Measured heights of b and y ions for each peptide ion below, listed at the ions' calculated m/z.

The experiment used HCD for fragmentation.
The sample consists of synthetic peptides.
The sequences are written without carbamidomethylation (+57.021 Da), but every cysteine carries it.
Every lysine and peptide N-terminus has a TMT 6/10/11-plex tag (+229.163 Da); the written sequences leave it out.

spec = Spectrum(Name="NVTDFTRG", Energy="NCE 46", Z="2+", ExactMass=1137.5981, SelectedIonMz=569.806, mz=[232.140, 298.145, 333.188, 344.213, 443.282, 480.257, 544.329, 595.283, 659.356, 696.331, 795.400, 806.425], intensity=[9.0, 5.0, 7.0, 51.0, 31.0, 63.0, 14.0, 6.0, 100.0, 7.0, 8.0, 8.0], ion=["y2", "y5++", "y3", "b1", "b2", "y4", "b3", "y5", "b4", "y6", "y7", "b5"])

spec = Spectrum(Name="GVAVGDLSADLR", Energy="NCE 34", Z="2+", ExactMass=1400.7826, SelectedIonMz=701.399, mz=[175.119, 287.192, 288.203, 386.260, 457.297, 556.366, 613.387, 674.383, 728.414, 841.498, 846.432, 928.530, 945.500, 1016.537, 1114.594, 1115.605], intensity=[9.0, 5.0, 100.0, 9.0, 9.0, 7.0, 2.0, 11.0, 15.0, 2.0, 2.0, 1.0, 1.0, 3.0, 18.0, 8.0], ion=["y1", "b1", "y2", "b2", "b3", "b4", "b5", "y6", "b6", "b7", "y8", "b8", "y9", "y10", "b10", "y11"])

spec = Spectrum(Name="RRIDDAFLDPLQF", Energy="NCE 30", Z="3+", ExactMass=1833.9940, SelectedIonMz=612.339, mz=[166.086, 294.145, 385.745, 443.259, 504.282, 552.312, 608.854, 666.367, 714.893, 770.483, 771.435, 835.465], intensity=[10.0, 6.0, 4.0, 6.0, 2.0, 3.0, 7.0, 100.0, 19.0, 2.0, 34.0, 10.0], ion=["y1", "y2", "b4++", "b5++", "y4", "b7++", "b8++", "b9++", "b10++", "b4", "b11++", "b12++"])

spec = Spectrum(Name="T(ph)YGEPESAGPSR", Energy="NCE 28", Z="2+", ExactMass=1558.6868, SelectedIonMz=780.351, mz=[175.119, 359.204, 411.184, 416.225, 487.262, 574.294, 631.269, 760.312, 800.390, 929.432, 986.454, 1144.476, 1149.517, 1201.498], intensity=[11.0, 4.0, 54.0, 12.0, 6.0, 31.0, 8.0, 70.0, 100.0, 8.0, 30.0, 2.0, 44.0, 3.0], ion=["y1", "y3", "b1", "y4", "y5", "y6", "b3", "b4", "y8", "y9", "y10", "b8", "y11", "b9"])

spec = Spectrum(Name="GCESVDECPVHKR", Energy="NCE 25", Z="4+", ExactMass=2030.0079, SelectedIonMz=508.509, mz=[175.119, 289.190, 342.534, 423.891, 433.282, 447.222, 456.913, 485.924, 513.297, 576.265, 577.819, 635.332, 663.297, 684.866, 728.382, 762.365, 877.392, 1006.435], intensity=[2.0, 1.0, 1.0, 7.0, 17.0, 9.0, 4.0, 2.0, 14.0, 14.0, 22.0, 100.0, 25.0, 24.0, 8.0, 6.0, 3.0, 2.0], ion=["y1", "y5+++", "y6+++", "y8+++", "y5++", "b2", "y9+++", "y10+++", "y6++", "b3", "y7++", "y8++", "b4", "y9++", "y10++", "b5", "b6", "b7"])

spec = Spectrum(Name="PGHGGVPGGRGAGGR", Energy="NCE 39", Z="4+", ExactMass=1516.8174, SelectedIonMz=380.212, mz=[175.119, 232.140, 261.155, 289.162, 289.666, 315.675, 318.177, 327.223, 344.186, 360.199, 367.711, 384.244, 392.712, 417.220, 470.757, 499.268, 521.303, 578.325, 596.308, 635.346, 672.360, 687.365, 734.415, 784.417], intensity=[33.0, 2.0, 58.0, 6.0, 33.0, 3.0, 20.0, 3.0, 20.0, 5.0, 1.0, 100.0, 39.0, 21.0, 4.0, 16.0, 4.0, 6.0, 1.0, 11.0, 2.0, 1.0, 1.0, 2.0], ion=["y1", "y2", "b3++", "y3", "b4++", "y7++", "b5++", "b1", "y8++", "y4", "b6++", "b2", "y9++", "y5", "y11++", "y12++", "b3", "b4", "y14++", "b5", "b14++", "y8", "b6", "y9"])

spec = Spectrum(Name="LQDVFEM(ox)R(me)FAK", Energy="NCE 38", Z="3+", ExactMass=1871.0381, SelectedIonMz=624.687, mz=[343.254, 376.276, 382.753, 447.313, 456.270, 471.313, 586.340, 594.381, 639.839, 643.860, 685.408, 765.403, 832.477, 961.519, 1496.777], intensity=[30.0, 30.0, 16.0, 48.0, 20.0, 16.0, 100.0, 64.0, 2.0, 11.0, 53.0, 5.0, 31.0, 48.0, 4.0], ion=["b1", "y1", "y4++", "y2", "y5++", "b2", "b3", "y3", "b8++", "y8++", "b4", "y10++", "b5", "b6", "b10"])

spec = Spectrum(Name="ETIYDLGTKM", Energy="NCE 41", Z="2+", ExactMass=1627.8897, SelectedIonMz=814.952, mz=[359.213, 460.260, 507.316, 573.345, 608.364, 665.385, 736.408, 778.469, 851.435, 893.496, 964.519, 1021.540, 1056.560, 1169.644], intensity=[48.0, 56.0, 21.0, 32.0, 16.0, 36.0, 18.0, 35.0, 100.0, 15.0, 25.0, 10.0, 19.0, 10.0], ion=["b1", "b2", "y2", "b3", "y3", "y4", "b4", "y5", "b5", "y6", "b6", "b7", "y7", "y8"])

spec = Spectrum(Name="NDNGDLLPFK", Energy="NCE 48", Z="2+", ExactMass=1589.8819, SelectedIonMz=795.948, mz=[344.213, 376.276, 459.240, 523.344, 573.283, 620.397, 630.304, 733.481, 745.331, 858.415, 971.500], intensity=[28.0, 44.0, 46.0, 13.0, 9.0, 33.0, 7.0, 3.0, 100.0, 12.0, 3.0], ion=["b1", "y1", "b2", "y2", "b3", "y3", "b4", "y4", "b5", "b6", "b7"])

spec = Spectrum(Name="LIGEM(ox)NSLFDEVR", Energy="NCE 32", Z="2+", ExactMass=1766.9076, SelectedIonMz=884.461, mz=[175.119, 274.187, 343.254, 403.230, 456.338, 513.360, 518.257, 642.402, 665.325, 778.409, 789.438, 865.441, 903.481, 979.484, 990.513, 1103.597, 1126.520, 1250.665, 1312.584, 1365.692, 1425.668, 1494.735], intensity=[43.0, 66.0, 100.0, 78.0, 63.0, 26.0, 8.0, 28.0, 8.0, 6.0, 8.0, 11.0, 4.0, 10.0, 8.0, 11.0, 5.0, 6.0, 22.0, 17.0, 21.0, 14.0], ion=["y1", "y2", "b1", "y3", "b2", "b3", "y4", "b4", "y5", "y6", "b5", "y7", "b6", "y8", "b7", "b8", "y9", "b9", "y11", "b10", "y12", "b11"])